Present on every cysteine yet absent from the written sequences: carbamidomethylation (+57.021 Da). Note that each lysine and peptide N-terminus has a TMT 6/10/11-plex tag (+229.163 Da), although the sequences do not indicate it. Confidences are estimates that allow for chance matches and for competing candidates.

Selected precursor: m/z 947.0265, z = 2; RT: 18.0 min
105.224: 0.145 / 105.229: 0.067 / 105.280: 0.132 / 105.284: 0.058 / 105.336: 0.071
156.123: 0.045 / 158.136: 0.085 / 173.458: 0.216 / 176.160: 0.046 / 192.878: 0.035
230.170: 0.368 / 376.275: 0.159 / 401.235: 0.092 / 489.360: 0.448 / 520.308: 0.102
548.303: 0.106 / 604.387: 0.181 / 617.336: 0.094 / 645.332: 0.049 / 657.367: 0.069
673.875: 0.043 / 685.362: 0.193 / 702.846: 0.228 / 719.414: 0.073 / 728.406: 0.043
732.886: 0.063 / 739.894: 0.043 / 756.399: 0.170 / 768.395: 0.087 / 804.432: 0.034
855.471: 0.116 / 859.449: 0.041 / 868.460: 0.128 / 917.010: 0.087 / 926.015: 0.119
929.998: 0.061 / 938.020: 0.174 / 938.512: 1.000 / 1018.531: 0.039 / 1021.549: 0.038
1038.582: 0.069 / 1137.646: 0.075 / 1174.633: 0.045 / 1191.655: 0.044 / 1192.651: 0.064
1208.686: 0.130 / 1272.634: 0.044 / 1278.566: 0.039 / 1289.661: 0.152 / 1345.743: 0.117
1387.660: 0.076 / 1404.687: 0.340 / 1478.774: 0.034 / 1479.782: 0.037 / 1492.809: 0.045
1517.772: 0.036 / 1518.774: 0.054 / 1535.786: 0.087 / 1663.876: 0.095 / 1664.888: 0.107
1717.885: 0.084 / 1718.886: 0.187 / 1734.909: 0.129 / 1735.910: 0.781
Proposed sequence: GNFHAVYRDDLK
Confidence: 0.99
Calculated mass: 1892.0310 Da
Intensity explained: 60%
Bond coverage: 10 of 11
From protein: Protein S100-A8 (S100A8, P05109)
Protein positions: 24-35
Protein's organism: Homo sapiens
Neutral mass: 1892.038 Da
Ion assignments: 230.17 (whole tag) | 376.28 (y1) | 401.24 (b2) | 489.36 (y2) | 520.31 (a3) | 548.30 (b3) | 604.39 (y3) | 645.33 (b9²⁺) | 657.37 (a4) | 685.36 (b4) | 702.85 (b10²⁺) | 719.41 (y4) | 728.41 (a5) | 756.40 (b5) | 855.47 (b6) | 938.02 (parent-H2O²⁺) | 938.51 (parent-NH3²⁺) | 1018.53 (b7) | 1021.55 (y6-NH3) | 1038.58 (y6) | 1137.65 (y7) | 1174.63 (b8) | 1191.66 (y8-NH3) | 1192.65 (y8-NH3 13C) | 1208.69 (y8) | 1272.63 (b9-NH3) | 1289.66 (b9) | 1345.74 (y9) | 1387.66 (b10-NH3) | 1404.69 (b10) | 1492.81 (y10) | 1517.77 (b11) | 1518.77 (b11 13C)

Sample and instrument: Species of origin: Homo sapiens. Recorded for this sample: material: sperm from semen; clinical group: normal. The protein sample was treated with trypsin for digestion. The peptide ions were fragmented by HCD; the mass spectrometer was Orbitrap Fusion.